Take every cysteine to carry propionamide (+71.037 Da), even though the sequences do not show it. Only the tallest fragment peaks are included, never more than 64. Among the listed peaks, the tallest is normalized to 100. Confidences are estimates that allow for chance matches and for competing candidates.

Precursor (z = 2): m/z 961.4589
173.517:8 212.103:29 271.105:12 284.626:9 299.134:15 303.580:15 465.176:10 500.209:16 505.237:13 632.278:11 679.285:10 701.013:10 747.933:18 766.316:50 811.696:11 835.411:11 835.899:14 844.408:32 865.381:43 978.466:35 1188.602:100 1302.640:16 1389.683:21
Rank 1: FSPNSSNPIIVSCGWDK
Reliability: 99%
Elemental formula: C85H128N22O27S
Monoisotopic mass: 1920.9040 Da
From protein: Small ribosomal subunit protein RACK1 (RACK1, P63243)
Location: 156-172
Taxon: Bos taurus
Precursor neutral mass: 1920.903 Da
Peak identities: y10 = 1188.602, y6 = 766.316, y7 = 865.381, y8 = 978.466, y15^2 = 844.408, internal-PN = 212.103, y12 = 1389.683, internal-PNSSN = 500.209, y11 = 1302.640, internal-SPN = 299.134, y15-17^2 = 835.899, y4 = 505.237, y15-18^2 = 835.411, y5 = 679.285

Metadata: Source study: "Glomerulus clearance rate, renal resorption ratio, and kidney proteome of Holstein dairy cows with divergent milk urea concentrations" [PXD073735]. The biological source of the sample is Bos taurus. Sample conditions: strain: German Holstein; material: kidney cortex and medulla; medium: total mixed ration, 15% crude protein. Cleaved with trypsin. Measurements were performed with Q Exactive HF as the instrument.